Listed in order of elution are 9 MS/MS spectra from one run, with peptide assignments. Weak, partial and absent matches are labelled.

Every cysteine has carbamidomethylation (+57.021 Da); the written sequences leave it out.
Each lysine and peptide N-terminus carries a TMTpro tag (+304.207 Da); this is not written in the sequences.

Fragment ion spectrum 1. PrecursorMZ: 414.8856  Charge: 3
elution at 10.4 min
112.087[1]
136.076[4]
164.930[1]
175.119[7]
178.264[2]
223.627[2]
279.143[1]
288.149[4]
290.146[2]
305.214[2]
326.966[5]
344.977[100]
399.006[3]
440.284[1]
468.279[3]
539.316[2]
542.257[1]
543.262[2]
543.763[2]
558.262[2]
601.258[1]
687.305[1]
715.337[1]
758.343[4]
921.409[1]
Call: YAEERDR
Assignment confidence: very likely, 95%
Other candidates: -
Labelled peaks: y1 = 175.119, y2 = 290.146, y3^2+ = 223.627, y4^2+ = 288.149, b1 = 468.279, b2 = 539.316, y4-NH3 = 558.262, y4-H2O^2+ = 279.143, y5-NH3 = 687.305, y6-NH3 = 758.343, a1 = 440.284, imm. R-NH3 = 112.087, imm. Y = 136.076, cleaved tag = 305.214

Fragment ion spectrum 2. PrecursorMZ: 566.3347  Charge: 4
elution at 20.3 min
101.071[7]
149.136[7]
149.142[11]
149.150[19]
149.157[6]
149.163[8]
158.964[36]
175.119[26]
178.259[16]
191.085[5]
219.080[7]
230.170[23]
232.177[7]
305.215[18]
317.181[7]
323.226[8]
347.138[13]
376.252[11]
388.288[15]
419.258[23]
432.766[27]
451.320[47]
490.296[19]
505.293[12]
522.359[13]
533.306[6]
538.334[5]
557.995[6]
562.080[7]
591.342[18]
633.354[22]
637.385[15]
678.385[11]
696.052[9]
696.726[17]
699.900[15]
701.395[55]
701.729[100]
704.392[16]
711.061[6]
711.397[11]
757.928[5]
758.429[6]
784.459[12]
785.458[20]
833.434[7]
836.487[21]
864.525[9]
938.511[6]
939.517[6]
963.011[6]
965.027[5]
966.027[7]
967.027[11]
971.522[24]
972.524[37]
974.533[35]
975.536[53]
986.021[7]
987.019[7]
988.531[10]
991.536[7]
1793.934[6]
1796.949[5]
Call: NATPYKDKQER
Assignment confidence: toss-up, 45%
Other candidates: -
Labelled peaks: y1 = 175.119, y4 = 864.525, y4^2+ = 432.766, y8^2+ = 836.487, y8^3+ = 557.995, b1 = 419.258, b2 = 490.296, b3 = 591.342, b7^2+ = 699.900, parent-NH3^4+ = 562.080, imm. Q = 101.071, cleaved tag = 305.215

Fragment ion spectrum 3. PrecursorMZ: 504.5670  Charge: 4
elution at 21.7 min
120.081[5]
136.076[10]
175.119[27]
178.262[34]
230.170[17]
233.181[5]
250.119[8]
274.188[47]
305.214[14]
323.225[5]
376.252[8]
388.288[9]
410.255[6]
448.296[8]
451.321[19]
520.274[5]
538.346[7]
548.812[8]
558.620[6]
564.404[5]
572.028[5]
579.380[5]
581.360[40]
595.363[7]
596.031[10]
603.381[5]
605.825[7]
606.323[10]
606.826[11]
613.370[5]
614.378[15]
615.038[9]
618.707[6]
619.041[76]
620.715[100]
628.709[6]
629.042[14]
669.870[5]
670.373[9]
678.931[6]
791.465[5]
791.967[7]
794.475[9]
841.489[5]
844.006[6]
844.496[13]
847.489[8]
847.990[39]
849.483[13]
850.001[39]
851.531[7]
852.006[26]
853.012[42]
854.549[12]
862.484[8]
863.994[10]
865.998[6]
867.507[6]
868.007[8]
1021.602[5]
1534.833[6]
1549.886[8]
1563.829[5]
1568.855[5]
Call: SKAVGEKEVR
Assignment confidence: very likely, 95%
Other candidates: -
Labelled peaks: y1 = 175.119, y2 = 274.188, y6 = 1021.602, b3^2+ = 448.296, b7^3+ = 538.346, b8^3+ = 581.360, b9^3+ = 614.378, cleaved tag = 305.214

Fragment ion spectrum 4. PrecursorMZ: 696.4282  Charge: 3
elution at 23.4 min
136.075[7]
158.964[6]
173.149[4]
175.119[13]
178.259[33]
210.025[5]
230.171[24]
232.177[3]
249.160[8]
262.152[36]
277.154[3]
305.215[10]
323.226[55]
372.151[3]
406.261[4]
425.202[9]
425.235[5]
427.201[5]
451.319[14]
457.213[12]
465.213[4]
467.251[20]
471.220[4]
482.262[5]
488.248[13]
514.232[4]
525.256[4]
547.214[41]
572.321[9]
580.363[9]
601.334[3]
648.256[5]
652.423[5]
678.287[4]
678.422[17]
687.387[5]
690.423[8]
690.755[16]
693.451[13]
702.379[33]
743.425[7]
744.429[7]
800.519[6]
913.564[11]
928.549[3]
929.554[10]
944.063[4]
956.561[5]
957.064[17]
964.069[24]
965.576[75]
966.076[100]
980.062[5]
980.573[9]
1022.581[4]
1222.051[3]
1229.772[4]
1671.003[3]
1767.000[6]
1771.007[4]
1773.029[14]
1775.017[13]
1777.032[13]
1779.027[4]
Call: TKKDTLPESR
Assignment confidence: near certain, 99%
Other candidates: -
Labelled peaks: y1 = 175.119, y2 = 262.152, y4 = 488.248, y5 = 601.334, y6 = 702.379, b1 = 406.261, b4^2+ = 693.451, b6^2+ = 800.519, b8^2+ = 913.564, y4-NH3 = 471.220, parent-H2O^3+ = 690.423, parent-NH3^3+ = 690.755, cleaved tag = 305.215

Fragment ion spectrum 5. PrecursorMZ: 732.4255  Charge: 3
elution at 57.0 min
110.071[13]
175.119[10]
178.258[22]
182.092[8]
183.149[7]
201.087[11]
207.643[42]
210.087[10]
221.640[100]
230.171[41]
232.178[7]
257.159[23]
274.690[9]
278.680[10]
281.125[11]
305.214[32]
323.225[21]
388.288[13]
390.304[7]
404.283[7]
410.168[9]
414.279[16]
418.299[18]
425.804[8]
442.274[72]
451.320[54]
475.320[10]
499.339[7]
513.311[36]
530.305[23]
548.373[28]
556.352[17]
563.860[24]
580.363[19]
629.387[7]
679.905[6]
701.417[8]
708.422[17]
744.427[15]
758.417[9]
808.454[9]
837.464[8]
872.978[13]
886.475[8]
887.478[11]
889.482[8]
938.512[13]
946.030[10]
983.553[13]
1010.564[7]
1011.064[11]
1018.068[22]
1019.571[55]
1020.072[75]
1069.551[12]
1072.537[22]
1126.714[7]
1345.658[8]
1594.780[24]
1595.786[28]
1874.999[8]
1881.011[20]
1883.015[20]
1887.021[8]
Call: LKFEMTEQEK
Assignment confidence: near certain, 99%
Other candidates: -
Labelled peaks: y1 = 451.320, y2 = 580.363, y3 = 708.422, y4 = 837.464, y5 = 938.512, y6 = 1069.551, y8 = 1345.658, y9^2+ = 889.482, b1 = 418.299, b2^2+ = 425.804, b3^2+ = 499.339, b4 = 1126.714, b4^2+ = 563.860, b6^2+ = 679.905, b7^2+ = 744.427, b8^2+ = 808.454, b9^2+ = 872.978, a1 = 390.304, cleaved tag = 305.214

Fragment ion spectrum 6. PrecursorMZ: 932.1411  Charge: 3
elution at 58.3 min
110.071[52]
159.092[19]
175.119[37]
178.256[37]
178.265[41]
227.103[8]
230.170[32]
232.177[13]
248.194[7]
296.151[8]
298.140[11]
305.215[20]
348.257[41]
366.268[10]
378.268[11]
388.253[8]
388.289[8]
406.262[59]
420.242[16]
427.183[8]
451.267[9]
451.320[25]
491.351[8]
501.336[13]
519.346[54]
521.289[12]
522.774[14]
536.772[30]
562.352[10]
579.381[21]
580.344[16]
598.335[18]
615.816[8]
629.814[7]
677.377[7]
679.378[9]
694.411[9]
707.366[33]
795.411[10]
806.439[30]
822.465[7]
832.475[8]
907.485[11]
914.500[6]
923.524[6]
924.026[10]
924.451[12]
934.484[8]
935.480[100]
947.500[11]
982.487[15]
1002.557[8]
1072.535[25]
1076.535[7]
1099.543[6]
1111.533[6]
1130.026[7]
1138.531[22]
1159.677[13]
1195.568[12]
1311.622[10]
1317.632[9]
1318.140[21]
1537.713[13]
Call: TLPSEDEEGEEDKEFYLR
Assignment confidence: near certain, 99%
Other candidates: -
Labelled peaks: y1 = 175.119, y3 = 451.267, y4 = 598.335, y6 = 1159.677, y6^2+ = 580.344, y10^2+ = 795.411, y12^2+ = 924.451, y16^2+ = 1138.531, b1 = 406.262, b2 = 519.346, b5 = 832.475, b6 = 947.500, b7 = 1076.535, y16-NH3^2+ = 1130.026, b2-H2O = 501.336, a1 = 378.268, a2 = 491.351, int(EDK) = 677.377, cleaved tag = 305.215
Likely co-fragmented peptide: DTWVEHWPEAEECQDQK, 3+, precursor 932.45. Ions: y1 = 451.320, b2 = 521.289, y2 = 579.381, y3 = 694.411, b3 = 707.366, b4 = 806.439, y4 = 822.465, b5 = 935.480, b6 = 1072.535, y6 = 1111.533, y8 = 1311.622, y10 = 1537.713

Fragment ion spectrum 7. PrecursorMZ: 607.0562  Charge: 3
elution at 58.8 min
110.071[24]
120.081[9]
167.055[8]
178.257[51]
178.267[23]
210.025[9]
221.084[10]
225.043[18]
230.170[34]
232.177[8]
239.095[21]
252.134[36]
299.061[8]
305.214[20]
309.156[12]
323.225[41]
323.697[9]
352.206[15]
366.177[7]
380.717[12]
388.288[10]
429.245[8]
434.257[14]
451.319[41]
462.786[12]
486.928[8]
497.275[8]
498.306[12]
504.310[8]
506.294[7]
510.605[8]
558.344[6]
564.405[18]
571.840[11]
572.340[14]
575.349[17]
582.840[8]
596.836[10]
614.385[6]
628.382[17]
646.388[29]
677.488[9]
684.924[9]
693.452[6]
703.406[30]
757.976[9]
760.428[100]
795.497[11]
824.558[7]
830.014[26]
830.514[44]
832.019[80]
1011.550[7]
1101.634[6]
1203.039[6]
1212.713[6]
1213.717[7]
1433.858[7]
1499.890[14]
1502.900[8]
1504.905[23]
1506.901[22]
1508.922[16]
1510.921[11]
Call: EKEFLLK
Assignment confidence: very likely, 90%
Other candidates: -
Labelled peaks: y1 = 451.319, y2 = 564.405, y3 = 677.488, y4 = 824.558, y6^2+ = 693.452, b1 = 434.257, b3^2+ = 498.306, b4^2+ = 571.840, b5^2+ = 628.382, b6^2+ = 684.924, imm. F = 120.081, cleaved tag = 305.214, b4^2+ iso1 = 572.340

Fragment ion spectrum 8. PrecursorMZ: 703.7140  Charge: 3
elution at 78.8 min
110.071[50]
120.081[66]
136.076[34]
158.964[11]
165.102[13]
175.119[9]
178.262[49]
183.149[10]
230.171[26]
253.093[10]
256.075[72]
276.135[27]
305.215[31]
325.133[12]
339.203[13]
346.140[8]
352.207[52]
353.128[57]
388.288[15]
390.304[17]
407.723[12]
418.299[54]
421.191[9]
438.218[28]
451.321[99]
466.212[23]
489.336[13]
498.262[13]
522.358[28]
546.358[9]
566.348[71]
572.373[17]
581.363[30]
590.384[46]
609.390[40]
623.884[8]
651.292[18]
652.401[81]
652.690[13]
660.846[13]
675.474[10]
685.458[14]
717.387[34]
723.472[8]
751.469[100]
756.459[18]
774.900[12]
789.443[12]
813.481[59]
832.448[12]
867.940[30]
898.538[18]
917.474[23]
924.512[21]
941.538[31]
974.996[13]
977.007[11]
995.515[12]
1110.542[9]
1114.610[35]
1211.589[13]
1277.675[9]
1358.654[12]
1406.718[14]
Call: LYAVFTDYEHDK
Assignment confidence: near certain, 99%
Other candidates: -
Labelled peaks: y1 = 451.321, y2 = 566.348, y3^2+ = 352.207, y4 = 832.448, y5 = 995.515, y5^2+ = 498.262, y6 = 1110.542, y7 = 1211.589, y8 = 1358.654, b1 = 418.299, b2 = 581.363, b3 = 652.401, b4 = 751.469, b5 = 898.538, b7 = 1114.610, b8 = 1277.675, b9 = 1406.718, y4-H2O^2+ = 407.723, a1 = 390.304, a4 = 723.472, int(HD) = 253.093, imm. H = 110.071, imm. F = 120.081, imm. Y = 136.076, cleaved tag = 305.215

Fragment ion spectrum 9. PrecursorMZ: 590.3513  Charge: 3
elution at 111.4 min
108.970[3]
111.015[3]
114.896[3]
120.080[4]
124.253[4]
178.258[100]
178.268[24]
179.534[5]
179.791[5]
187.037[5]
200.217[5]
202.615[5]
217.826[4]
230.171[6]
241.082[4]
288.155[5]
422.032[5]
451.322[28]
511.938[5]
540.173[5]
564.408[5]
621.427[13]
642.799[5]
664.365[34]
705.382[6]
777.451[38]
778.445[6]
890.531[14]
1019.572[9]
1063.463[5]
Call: LMDLLEEGLK
Assignment confidence: near certain, 98%
Other candidates: -
Labelled peaks: y1 = 451.322, y2 = 564.408, y3 = 621.427, b3 = 664.365, b4 = 777.451, b5 = 890.531, b6 = 1019.572

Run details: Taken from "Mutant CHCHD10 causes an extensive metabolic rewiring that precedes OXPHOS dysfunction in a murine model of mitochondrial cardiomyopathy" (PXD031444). The biological source of the sample is Mus musculus. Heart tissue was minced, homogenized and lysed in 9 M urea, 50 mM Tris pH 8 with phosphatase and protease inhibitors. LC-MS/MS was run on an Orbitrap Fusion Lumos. Experimental condition: material: heart. Proteolysis: trypsin. MS2 spectra: HCD, acquired on Orbitrap Fusion Lumos.